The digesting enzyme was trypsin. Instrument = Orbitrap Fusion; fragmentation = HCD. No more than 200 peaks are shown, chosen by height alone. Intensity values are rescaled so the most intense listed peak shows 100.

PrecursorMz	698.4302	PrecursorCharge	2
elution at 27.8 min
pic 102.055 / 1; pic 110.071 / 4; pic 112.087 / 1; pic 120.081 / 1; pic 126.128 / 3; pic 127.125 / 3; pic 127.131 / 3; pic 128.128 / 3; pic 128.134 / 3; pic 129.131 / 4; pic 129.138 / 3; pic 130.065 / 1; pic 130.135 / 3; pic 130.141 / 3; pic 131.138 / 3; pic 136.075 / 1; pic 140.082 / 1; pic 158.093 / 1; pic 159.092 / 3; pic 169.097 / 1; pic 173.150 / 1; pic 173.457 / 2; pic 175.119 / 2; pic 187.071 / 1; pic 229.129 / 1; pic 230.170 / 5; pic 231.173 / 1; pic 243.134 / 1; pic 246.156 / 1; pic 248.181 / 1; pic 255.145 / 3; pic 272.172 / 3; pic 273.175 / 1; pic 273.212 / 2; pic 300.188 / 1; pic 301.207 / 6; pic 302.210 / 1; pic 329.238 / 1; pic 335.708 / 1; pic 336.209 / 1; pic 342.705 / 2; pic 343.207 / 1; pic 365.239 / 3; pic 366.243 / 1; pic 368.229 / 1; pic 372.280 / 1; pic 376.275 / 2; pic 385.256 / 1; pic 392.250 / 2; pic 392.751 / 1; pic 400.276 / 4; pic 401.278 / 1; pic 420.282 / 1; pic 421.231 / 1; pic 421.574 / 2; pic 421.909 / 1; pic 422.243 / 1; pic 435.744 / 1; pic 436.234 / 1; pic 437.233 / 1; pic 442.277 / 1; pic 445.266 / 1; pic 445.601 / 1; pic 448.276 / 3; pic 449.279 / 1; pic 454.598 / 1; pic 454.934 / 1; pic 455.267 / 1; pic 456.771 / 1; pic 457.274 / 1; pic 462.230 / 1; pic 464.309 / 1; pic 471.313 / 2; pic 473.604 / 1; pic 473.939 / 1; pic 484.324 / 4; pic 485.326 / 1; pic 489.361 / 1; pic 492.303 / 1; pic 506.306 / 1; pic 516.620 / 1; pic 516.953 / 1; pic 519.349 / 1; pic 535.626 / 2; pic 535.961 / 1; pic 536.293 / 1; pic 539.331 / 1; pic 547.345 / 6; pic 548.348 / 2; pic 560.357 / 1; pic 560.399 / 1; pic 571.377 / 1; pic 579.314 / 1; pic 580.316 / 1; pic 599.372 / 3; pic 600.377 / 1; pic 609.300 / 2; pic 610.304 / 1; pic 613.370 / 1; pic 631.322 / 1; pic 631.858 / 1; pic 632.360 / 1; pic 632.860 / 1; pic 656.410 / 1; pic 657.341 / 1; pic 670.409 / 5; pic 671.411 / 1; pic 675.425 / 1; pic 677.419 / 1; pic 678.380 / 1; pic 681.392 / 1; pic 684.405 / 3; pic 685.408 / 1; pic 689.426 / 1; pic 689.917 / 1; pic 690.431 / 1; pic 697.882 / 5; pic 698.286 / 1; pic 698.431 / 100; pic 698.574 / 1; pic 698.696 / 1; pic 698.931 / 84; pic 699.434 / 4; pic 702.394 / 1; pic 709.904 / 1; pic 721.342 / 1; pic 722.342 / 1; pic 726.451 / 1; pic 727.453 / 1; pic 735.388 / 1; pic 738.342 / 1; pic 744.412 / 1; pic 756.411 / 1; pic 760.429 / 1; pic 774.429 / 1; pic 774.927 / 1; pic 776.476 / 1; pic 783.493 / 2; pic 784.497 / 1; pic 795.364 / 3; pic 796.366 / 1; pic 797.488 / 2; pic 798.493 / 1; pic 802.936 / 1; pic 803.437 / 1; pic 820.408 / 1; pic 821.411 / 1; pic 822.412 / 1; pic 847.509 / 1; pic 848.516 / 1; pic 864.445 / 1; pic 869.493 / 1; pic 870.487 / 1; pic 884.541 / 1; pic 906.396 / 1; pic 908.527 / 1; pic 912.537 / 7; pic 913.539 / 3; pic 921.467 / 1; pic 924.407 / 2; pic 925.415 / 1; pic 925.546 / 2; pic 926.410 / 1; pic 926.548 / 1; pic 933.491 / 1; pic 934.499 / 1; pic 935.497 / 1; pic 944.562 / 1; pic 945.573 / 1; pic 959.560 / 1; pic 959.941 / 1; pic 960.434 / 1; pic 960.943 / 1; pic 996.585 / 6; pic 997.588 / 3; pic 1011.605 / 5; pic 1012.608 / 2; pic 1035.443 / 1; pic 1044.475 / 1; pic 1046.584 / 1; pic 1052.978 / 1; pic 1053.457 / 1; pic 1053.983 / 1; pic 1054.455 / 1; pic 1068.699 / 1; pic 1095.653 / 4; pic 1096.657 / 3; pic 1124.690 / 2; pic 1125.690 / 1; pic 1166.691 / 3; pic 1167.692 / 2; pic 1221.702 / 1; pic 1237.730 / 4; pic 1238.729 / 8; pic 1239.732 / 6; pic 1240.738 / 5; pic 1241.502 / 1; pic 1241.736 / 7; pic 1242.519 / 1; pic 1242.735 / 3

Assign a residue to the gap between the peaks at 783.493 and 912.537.
Measured gap 129.044 versus residue mass 129.043: a match to glutamate (E).

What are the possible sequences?
1. (tmt)-AVAQALEVIPR 99%

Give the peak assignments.
E immonium: 102.055
R-17 immonium: 112.087
tag reporter: 126.128
tag reporter: 127.125
tag reporter: 127.131
tag reporter: 128.128
tag reporter: 128.134
tag reporter: 129.131
tag reporter: 129.138
tag reporter: 130.135
tag reporter: 130.141
tag reporter: 131.138
y1-17: 158.093
y1: 175.119
intact tag: 230.170
intact tag 13C: 231.173
y2-17: 255.145
y2: 272.172
y2 13C: 273.175
a1: 273.212
b1: 301.207
b1 13C: 302.210
y3-17: 368.229
a2: 372.280
y3: 385.256
b2: 400.276
b2 13C: 401.278
b3: 471.313
y4: 484.324
y4 13C: 485.326
a4: 571.377
b4: 599.372
b4 13C: 600.377
y5: 613.370
b5: 670.409
b5 13C: 671.411
parent-18^2+: 689.426
parent-17^2+: 689.917
parent^2+: 698.431
parent^2+ 13C: 698.931
parent^2+ 13C2: 699.434
y6: 726.451
y6 13C: 727.453
b6: 783.493
b6 13C: 784.497
y7: 797.488
y7 13C: 798.493
a7: 884.541
y8-17: 908.527
b7: 912.537
b7 13C: 913.539
y8: 925.546
y8 13C: 926.548
y9: 996.585
y9 13C: 997.588
b8: 1011.605
b8 13C: 1012.608
y10: 1095.653
y10 13C: 1096.657
b9: 1124.690
b9 13C: 1125.690

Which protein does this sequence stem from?
T-complex protein 1 subunit gamma (CCT3, P49368), residues 439 to 449.

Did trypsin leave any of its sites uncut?
It has none.

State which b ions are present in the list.
b1, b2, b3, b4, b5, b6, b7, b8 and b9.